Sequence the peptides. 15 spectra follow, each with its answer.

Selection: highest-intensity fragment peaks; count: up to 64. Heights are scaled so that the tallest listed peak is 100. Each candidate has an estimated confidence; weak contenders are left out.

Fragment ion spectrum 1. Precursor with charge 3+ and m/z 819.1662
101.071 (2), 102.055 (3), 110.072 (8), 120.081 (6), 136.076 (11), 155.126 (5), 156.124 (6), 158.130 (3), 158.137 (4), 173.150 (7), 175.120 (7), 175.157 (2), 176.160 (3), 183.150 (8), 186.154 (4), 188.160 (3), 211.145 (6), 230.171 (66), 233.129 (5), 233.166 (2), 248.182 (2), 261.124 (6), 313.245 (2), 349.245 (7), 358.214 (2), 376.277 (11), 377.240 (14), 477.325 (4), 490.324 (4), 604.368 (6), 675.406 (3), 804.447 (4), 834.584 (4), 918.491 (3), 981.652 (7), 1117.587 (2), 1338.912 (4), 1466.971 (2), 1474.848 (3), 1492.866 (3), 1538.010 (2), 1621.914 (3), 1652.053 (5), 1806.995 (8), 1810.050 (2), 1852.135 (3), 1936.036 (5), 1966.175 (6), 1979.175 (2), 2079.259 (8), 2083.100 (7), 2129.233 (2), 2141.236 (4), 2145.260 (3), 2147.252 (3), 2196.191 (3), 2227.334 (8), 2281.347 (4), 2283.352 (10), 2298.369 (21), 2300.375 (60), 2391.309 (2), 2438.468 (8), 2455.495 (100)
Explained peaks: 101.07: Imm-Q, 102.06: Imm-E, 120.08: Imm-F, 230.17: whole tag, 349.25: a1, 376.28: y1, 377.24: b1, 477.33: y2, 490.32: b2, 604.37: b3, 675.41: b4, 804.45: b5, 834.58: y3, 918.49: b6, 981.65: y4, 1117.59: b8, 1338.91: y5, 1466.97: y6, 1474.85: b9, 1538.01: y7, 1621.91: b10, 1652.05: y8, 1852.14: y10, 1966.18: y11, 1979.18: b11, 2079.26: y12, 2455.50: precursor
Best hit: (tmt)-FLNAENAQK(tmt)FK(tmt)TK(tmt) (confidence 99%)

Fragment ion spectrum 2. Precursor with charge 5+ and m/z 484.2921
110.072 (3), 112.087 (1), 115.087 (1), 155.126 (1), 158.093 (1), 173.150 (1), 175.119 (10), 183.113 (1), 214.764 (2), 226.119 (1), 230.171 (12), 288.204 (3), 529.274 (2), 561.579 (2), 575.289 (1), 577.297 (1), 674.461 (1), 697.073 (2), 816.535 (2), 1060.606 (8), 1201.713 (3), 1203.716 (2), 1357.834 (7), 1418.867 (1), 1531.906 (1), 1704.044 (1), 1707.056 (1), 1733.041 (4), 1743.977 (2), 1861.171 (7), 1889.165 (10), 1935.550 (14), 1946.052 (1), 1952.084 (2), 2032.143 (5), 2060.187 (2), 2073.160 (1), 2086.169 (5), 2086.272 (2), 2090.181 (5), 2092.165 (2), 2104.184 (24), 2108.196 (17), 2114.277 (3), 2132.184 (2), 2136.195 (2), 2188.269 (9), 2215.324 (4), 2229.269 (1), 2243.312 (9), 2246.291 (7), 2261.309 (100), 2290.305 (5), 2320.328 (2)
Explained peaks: 112.09: Imm-R-NH3, 158.09: y1-NH3, 175.12: y1, 230.17: whole tag, 529.27: y4, 674.46: b2, 816.54: b4, 1060.61: b6, 1357.83: y7, 1531.91: b8, 1743.98: y11, 1861.17: a9, 1889.17: b9, 2086.27: a11, 2114.28: b11, 2215.32: a12, 2243.31: b12
Best hit: (tmt)-SK(tmt)AAEDK(tmt)NK(tmt)PQER (confidence 99%)

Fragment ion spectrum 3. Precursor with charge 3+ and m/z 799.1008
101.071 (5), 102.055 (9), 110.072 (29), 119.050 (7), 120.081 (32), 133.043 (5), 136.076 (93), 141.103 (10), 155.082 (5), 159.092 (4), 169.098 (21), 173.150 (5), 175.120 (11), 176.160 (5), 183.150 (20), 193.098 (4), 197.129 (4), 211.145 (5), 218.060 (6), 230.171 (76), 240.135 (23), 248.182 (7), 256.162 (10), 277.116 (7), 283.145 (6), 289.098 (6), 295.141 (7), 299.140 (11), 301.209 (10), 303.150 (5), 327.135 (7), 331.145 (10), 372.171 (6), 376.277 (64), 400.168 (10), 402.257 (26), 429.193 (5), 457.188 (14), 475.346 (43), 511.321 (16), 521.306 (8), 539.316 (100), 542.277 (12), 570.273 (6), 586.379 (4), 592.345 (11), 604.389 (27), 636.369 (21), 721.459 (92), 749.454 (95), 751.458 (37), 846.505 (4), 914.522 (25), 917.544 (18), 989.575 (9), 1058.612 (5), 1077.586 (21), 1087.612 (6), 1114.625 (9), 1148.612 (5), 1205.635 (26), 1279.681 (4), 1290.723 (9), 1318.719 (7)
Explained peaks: 102.06: Imm-E, 110.07: Imm-H, 120.08: Imm-F, 133.04: Imm-C(cam), 136.08: Imm-Y, 141.10: int. PA-CO, 169.10: int. PA, 183.15: int. PI-CO, 211.15: int. PI, 218.06: int. C(cam)G, 230.17: whole tag, 240.14: int. PAA, 289.10: int. AC(cam)G, 299.14: int. YY-CO, 301.21: b1, 327.14: int. YY, 331.15: int. C(cam)GI, 376.28: y1, 400.17: int. PAAC(cam), 402.26: b2, 457.19: int. PAAC(cam)G, 475.35: y2, 511.32: a3, 521.31: b3-H2O, 539.32: b3, 570.27: int. PAAC(cam)GI, 586.38: y3-H2O, 604.39: y3, 636.37: b4, 721.46: a5, 749.45: b5, 751.46: y4, 846.51: b6, 914.52: y5, 917.54: b7, 1077.59: y6, 1148.61: b9, 1205.64: b10, 1290.72: a11, 1318.72: b11
Best hit: (tmt)-ATHPIPAAC(cam)GIYYFEVK(tmt) (confidence 99%)

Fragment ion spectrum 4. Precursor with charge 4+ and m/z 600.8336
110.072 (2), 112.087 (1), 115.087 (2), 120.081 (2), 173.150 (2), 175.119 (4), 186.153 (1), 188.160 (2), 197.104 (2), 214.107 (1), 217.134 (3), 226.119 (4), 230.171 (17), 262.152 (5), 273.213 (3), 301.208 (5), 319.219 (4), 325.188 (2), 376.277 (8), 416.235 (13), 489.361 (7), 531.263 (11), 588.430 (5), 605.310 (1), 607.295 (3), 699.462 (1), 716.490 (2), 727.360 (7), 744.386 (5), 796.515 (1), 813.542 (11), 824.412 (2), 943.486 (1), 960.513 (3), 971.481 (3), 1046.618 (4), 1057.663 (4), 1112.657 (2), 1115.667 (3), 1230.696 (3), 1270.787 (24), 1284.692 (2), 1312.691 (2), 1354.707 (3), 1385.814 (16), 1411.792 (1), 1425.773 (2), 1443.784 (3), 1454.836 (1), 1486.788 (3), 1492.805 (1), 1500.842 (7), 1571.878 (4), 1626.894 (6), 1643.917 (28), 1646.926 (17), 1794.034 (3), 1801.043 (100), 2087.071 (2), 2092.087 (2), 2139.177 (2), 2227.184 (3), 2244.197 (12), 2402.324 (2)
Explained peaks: 112.09: Imm-R-NH3, 120.08: Imm-F, 175.12: y1, 230.17: whole tag, 262.15: y2, 607.30: b3, 1046.62: y7, 1354.71: b7, 1794.03: y11, 2139.18: b12
Best hit: (tmt)-FDDFQK(tmt)DLK(tmt)ANESR (confidence 90%)

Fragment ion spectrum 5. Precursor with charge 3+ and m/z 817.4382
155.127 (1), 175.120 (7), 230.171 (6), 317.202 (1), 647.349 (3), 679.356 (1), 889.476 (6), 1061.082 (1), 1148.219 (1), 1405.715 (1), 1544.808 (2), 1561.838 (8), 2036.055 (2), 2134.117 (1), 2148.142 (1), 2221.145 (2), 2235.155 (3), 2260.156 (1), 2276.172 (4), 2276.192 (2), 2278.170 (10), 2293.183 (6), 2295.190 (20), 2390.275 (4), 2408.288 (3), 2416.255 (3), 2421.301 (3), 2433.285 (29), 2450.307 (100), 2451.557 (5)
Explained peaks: 175.12: y1, 230.17: whole tag, 317.20: b1, 647.35: y6, 889.48: y8, 1544.81: b12-NH3, 1561.84: b12, 2134.12: y19, 2148.14: b18, 2276.19: b19, 2450.31: precursor
Best hit: (tmt)-SAGAK(tmt)SSGGREDLESSGLQR (confidence 90%)

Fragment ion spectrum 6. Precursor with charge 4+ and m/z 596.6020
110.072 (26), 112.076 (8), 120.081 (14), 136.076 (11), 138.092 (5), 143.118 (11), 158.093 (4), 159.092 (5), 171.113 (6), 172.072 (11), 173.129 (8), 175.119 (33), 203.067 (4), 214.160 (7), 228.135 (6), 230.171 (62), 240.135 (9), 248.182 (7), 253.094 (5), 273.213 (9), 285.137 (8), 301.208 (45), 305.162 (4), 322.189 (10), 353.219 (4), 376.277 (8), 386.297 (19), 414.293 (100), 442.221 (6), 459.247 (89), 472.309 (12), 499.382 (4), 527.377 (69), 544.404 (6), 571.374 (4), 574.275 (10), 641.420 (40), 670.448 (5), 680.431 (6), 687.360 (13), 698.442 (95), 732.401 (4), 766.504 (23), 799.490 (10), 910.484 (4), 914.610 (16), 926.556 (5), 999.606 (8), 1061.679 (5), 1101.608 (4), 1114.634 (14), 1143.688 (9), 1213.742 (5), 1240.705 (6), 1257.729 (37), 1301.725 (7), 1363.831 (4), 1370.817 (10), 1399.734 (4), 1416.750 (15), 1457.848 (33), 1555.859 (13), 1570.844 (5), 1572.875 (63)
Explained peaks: 110.07: Imm-H, 120.08: Imm-F, 143.12: int. GI-CO, 158.09: y1-NH3, 171.11: int. GI, 172.07: int. NG, 175.12: y1, 203.07: int. DS, 228.14: int. LN, 230.17: whole tag, 253.09: int. DH, 273.21: a1, 285.14: int. HF, 301.21: b1, 305.16: y2-NH3, 322.19: y2, 386.30: a2, 414.29: b2, 442.22: y3-NH3, 459.25: y3, 472.31: int. NK(tmt), 499.38: a3, 527.38: b3, 574.28: y4, 641.42: b4, 670.45: a5, 680.43: b5-H2O, 687.36: y5, 698.44: b5, 799.49: b11(2+), 926.56: b7, 1143.69: y7, 1240.71: b10, 1257.73: y8, 1370.82: y9, 1457.85: y10, 1555.86: y11-NH3, 1572.88: y11
Best hit: (tmt)-AILNGIDSINK(tmt)VLDHFR (confidence 99%)

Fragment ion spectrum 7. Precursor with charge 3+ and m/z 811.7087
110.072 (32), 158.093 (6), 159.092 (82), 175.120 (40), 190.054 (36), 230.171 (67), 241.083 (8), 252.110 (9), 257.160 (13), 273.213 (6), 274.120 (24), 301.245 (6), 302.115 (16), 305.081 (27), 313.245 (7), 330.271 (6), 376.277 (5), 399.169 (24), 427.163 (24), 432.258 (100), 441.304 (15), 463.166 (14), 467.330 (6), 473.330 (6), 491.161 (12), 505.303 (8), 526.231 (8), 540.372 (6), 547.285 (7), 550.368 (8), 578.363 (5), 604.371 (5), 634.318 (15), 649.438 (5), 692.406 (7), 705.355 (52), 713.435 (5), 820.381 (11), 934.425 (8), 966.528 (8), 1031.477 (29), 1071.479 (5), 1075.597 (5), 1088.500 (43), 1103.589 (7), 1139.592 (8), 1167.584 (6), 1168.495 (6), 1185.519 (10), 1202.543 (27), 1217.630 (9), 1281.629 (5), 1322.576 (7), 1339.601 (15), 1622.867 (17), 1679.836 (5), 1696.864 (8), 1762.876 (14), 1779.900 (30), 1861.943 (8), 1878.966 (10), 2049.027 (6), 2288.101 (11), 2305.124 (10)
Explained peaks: 110.07: Imm-H, 158.09: y1-NH3, 159.09: Imm-W, 175.12: y1, 190.05: b1, 230.17: whole tag, 241.08: b2-CH4SO, 252.11: int. HN, 257.16: y2-NH3, 274.12: int. DW-CO, 302.12: int. DW, 305.08: b2, 427.16: b3-CH4SO, 432.26: y4, 463.17: a3, 491.16: b3, 505.30: int. M(ox)K(tmt), 526.23: b4-CH4SO, 547.29: y5, 604.37: int. VM(ox)K(tmt), 634.32: y6, 705.36: y7, 820.38: y8, 934.43: y9, 1031.48: y10, 1071.48: y11-NH3, 1088.50: y11, 1167.58: b7-CH4SO, 1185.52: y12-NH3, 1202.54: y12, 1281.63: b8-CH4SO, 1322.58: y13-NH3, 1339.60: y13, 1679.84: y14-NH3, 1696.86: y14, 1779.90: y15-CH4SO, 1878.97: y16-CH4SO
Best hit: (ac)-M(ox)DWVM(ox)K(tmt)HNGPNDASDGTVR (confidence 99%)

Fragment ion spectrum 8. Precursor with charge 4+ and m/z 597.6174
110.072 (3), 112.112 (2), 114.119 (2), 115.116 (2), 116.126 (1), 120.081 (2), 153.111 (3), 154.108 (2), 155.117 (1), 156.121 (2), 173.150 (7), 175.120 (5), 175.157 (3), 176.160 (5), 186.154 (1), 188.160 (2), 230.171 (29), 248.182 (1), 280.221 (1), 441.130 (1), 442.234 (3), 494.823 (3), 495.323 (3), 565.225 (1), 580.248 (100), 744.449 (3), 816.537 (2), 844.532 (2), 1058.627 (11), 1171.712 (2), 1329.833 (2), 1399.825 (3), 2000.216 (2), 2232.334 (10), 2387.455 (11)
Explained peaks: 175.12: y1, 230.17: whole tag, 494.82: y6(2+), 495.32: y6(2+) iso1, 816.54: a3, 844.53: b3, 1058.63: b5, 1171.71: b6, 1329.83: y9, 1399.83: b8, 2387.46: precursor
Best hit: (tmt)-K(tmt)QEVDILDLK(tmt)ETLR (confidence 90%)

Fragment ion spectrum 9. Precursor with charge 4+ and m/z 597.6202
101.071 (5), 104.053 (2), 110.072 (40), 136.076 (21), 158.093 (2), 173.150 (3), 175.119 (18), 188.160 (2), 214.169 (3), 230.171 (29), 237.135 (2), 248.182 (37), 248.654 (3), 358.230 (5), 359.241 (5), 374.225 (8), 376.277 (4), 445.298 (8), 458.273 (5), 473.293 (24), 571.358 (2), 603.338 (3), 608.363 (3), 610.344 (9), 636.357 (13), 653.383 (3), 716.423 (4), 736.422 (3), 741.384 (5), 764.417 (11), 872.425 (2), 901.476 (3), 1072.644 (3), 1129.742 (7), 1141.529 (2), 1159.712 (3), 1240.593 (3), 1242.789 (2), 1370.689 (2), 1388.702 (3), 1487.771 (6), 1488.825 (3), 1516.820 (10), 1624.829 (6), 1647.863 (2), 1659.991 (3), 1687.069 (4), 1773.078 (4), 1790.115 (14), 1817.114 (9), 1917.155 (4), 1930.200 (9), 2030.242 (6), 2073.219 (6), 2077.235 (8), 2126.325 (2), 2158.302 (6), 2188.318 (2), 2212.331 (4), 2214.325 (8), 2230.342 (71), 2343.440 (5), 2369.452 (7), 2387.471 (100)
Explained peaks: 101.07: Imm-Q, 158.09: y1-NH3, 175.12: y1, 230.17: whole tag, 358.23: b1, 458.27: y4, 571.36: y5, 1159.71: b6, 1687.07: y11, 1817.11: b10, 1917.16: y13, 1930.20: b11, 2030.24: y14, 2126.33: b13, 2387.47: precursor
Best hit: (tmt)-QITETK(tmt)ATQK(tmt)LPVSR (confidence 90%)

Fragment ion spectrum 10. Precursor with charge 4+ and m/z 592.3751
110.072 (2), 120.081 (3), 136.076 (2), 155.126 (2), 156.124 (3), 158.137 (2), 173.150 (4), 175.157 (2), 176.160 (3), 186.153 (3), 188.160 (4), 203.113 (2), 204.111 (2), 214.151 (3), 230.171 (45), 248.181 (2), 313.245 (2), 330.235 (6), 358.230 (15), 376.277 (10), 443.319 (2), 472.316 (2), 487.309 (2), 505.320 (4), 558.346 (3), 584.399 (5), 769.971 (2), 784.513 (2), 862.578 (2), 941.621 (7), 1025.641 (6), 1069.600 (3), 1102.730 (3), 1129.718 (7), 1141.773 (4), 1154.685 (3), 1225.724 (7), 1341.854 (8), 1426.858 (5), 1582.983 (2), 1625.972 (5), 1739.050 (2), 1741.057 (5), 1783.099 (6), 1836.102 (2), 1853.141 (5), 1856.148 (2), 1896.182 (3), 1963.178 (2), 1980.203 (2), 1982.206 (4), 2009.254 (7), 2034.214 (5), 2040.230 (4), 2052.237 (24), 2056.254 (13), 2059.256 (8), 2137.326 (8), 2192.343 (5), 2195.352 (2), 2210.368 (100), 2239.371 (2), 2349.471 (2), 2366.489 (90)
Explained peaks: 136.08: Imm-Y, 230.17: whole tag, 330.24: a1, 358.23: b1, 376.28: y1, 443.32: a2, 487.31: y2-H2O, 505.32: y2, 584.40: b3, 784.51: b5, 862.58: y3, 1025.64: y4, 1141.77: b6, 1154.69: y5, 1225.72: y6, 1341.85: b8, 1582.98: y7, 1783.10: y9, 1896.18: y10, 2009.25: y11, 2366.49: precursor
Best hit: (tmt)-QLLSLK(tmt)AEYK(tmt)EK(tmt) (confidence 99%)

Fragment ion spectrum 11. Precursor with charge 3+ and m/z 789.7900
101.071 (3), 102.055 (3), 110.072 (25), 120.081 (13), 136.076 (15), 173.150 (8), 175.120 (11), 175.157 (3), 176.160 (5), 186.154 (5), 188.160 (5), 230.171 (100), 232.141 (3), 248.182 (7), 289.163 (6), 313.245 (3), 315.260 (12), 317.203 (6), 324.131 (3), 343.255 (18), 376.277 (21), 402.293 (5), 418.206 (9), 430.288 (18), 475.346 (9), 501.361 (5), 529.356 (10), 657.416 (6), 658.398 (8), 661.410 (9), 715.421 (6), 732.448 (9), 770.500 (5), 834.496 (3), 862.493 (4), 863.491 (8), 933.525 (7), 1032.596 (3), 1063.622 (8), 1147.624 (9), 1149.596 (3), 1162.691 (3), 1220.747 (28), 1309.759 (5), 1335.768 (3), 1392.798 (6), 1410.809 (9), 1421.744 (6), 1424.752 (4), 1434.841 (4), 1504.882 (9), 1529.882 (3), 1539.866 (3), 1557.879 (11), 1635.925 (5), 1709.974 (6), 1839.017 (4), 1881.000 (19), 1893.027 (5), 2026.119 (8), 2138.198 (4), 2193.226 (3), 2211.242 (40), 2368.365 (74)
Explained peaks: 102.06: Imm-E, 120.08: Imm-F, 230.17: whole tag, 315.26: a1, 343.26: b1, 376.28: y1, 402.29: a2, 430.29: b2, 475.35: y2, 501.36: a3, 529.36: b3, 658.40: b4, 661.41: y4, 715.42: b5, 732.45: y5, 834.50: a6, 862.49: b6, 863.49: y6, 933.53: b7, 1032.60: b8, 1147.62: b9, 1220.75: y7, 1335.77: y8, 1434.84: y9, 1504.88: b10, 1635.93: b11, 1709.97: y12, 1839.02: y13, 1893.03: b14
Best hit: (tmt)-LSVEGFAVDK(tmt)MAGEVK(tmt) (confidence 99%)

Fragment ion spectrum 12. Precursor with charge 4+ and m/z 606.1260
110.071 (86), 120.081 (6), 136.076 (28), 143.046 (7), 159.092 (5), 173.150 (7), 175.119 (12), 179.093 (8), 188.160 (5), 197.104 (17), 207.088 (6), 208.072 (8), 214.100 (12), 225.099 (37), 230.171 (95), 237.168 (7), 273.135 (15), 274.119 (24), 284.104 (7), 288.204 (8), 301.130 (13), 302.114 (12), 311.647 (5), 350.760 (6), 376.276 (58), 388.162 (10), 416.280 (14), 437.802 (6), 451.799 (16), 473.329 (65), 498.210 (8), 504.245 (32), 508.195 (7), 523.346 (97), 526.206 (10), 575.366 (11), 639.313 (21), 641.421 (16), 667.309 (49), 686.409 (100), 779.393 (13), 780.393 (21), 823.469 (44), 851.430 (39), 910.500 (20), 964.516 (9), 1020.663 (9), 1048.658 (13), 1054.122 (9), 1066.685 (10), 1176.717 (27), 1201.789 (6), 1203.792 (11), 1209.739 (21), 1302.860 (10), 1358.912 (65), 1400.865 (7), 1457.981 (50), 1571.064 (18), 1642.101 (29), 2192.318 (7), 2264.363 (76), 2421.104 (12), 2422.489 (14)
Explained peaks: 136.08: Imm-Y, 230.17: whole tag, 237.17: y2(2+), 376.28: y1, 473.33: y2, 504.25: b2, 639.31: a3, 667.31: b3, 780.39: b4, 851.43: b5, 964.52: b6, 1358.91: y7, 1457.98: y8, 1571.06: y9, 1642.10: y10
Best hit: (tmt)-C(cam)NYLALVGGGK(tmt)K(tmt)PK(tmt) (confidence 99%)

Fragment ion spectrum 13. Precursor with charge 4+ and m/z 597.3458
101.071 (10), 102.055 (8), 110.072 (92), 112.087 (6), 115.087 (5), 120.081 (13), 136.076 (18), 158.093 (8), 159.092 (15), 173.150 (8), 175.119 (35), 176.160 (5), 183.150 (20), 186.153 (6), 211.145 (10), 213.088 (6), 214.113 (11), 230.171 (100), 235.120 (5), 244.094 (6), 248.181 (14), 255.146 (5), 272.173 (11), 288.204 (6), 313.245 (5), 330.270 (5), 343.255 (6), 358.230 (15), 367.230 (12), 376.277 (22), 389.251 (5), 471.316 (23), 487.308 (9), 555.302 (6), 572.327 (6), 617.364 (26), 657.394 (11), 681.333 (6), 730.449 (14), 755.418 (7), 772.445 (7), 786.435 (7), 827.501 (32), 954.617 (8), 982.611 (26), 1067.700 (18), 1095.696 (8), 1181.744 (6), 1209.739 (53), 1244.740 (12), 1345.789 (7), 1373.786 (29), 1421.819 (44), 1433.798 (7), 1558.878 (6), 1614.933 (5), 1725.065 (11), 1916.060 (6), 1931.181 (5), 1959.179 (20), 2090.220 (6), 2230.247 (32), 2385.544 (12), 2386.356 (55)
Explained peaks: 101.07: Imm-Q, 102.06: Imm-E, 112.09: Imm-R-NH3, 158.09: y1-NH3, 159.09: Imm-W, 175.12: y1, 230.17: whole tag, 255.15: y2-NH3, 272.17: y2, 358.23: b1, 471.32: b2, 555.30: y5-NH3, 572.33: y5, 657.39: b3, 755.42: y7-NH3, 772.45: y7, 786.44: b4, 1244.74: b6, 1345.79: a7, 1373.79: b7, 1614.93: b9, 1916.06: y14, 2386.36: precursor
Best hit: (tmt)-QLWETK(tmt)EIQSLSGRPR (confidence 99%)

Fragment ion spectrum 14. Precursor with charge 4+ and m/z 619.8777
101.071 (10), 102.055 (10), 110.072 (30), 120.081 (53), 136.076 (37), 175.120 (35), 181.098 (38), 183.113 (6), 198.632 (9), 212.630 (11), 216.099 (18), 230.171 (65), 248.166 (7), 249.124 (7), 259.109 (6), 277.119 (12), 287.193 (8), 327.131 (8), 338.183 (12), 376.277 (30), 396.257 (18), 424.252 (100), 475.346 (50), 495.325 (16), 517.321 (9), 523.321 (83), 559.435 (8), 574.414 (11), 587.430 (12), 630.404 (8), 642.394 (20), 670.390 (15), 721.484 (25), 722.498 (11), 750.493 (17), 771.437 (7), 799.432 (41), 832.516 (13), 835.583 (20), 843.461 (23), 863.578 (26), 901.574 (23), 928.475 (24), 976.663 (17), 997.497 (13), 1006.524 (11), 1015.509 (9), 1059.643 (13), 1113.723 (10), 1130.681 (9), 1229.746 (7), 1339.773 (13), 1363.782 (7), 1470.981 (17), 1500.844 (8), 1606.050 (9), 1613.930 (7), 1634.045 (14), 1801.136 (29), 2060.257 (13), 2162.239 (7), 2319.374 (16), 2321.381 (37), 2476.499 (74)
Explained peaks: 102.06: Imm-E, 110.07: Imm-H, 136.08: Imm-Y, 175.12: y1, 230.17: whole tag, 559.44: a1, 587.43: b1, 722.50: a2, 750.49: b2, 835.58: a3, 843.46: y7, 863.58: b3, 976.66: b4, 1006.52: y8, 1113.72: b5, 1363.78: y9, 1470.98: b6, 1500.84: y10, 1606.05: a7, 1613.93: y11, 1634.05: b7, 2060.26: b11, 2476.50: precursor
Best hit: (tmt)-K(tmt)YIIHK(tmt)YPSLELER (confidence 99%)

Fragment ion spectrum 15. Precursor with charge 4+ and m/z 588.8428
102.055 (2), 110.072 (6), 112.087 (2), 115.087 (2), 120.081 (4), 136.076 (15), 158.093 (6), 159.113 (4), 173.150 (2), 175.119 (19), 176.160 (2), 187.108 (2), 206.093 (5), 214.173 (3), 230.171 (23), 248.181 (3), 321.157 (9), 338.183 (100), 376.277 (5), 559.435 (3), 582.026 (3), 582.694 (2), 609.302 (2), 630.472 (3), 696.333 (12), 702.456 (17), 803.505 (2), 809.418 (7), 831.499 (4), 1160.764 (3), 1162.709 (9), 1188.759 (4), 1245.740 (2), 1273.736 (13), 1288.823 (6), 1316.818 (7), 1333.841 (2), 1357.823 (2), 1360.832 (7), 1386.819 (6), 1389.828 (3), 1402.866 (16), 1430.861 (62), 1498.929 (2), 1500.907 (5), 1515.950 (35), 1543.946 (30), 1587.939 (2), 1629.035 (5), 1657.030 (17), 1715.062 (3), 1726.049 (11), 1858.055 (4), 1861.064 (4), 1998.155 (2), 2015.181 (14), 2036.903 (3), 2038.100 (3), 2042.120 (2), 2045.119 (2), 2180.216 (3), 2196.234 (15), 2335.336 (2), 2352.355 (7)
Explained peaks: 102.06: Imm-E, 112.09: Imm-R-NH3, 136.08: Imm-Y, 158.09: y1-NH3, 159.11: int. SV-CO, 175.12: y1, 187.11: int. SV, 230.17: whole tag, 321.16: y2-NH3, 338.18: y2, 559.44: a1, 582.03: b9(3+), 609.30: y5, 696.33: y6, 702.46: b2, 803.51: a3, 809.42: y7, 831.50: b3, 1160.76: a4, 1188.76: b4, 1288.82: a5, 1316.82: b5, 1402.87: a6, 1430.86: b6, 1515.95: a7, 1543.95: b7, 1629.04: a8, 1657.03: b8, 1726.05: b9-H2O, 1998.16: b12-NH3, 2015.18: b12, 2352.36: precursor
Best hit: (tmt)-K(tmt)DEK(tmt)QNLLSVGDYR (confidence 99%)

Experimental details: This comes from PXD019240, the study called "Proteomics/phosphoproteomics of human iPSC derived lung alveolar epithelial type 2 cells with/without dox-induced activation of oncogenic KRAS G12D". The sample was prepared from Homo sapiens. Proteolytic enzyme: trypsin. Instrument of acquisition: Q Exactive HF-X. The software merged each recognised isotope cluster into one peak at charge 1.